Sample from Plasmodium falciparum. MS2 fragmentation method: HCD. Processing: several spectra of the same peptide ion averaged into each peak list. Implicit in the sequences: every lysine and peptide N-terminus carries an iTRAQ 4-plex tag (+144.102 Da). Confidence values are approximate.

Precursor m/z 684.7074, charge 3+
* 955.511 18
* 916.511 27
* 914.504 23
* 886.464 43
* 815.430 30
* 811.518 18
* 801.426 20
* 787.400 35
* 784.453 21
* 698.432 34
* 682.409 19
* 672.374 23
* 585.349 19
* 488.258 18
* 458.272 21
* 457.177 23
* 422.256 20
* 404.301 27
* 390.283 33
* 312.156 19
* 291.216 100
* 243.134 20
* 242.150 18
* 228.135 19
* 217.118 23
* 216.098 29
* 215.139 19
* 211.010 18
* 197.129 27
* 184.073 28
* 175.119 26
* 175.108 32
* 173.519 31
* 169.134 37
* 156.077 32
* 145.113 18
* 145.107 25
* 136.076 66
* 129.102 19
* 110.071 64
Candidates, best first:
#1 VTTPEDVLHSFFLMK 0.99
Molecular formula: C90[13C]6H150N20[15N]2O25S
Bond coverage: 7 of 14
Assigned peaks: {"110.071": "imm. H", "145.107": "cleaved tag", "291.216": "y1", "422.256": "y2", "672.374": "b5", "682.409": "y4", "787.400": "b6", "886.464": "b7", "916.511": "y6"}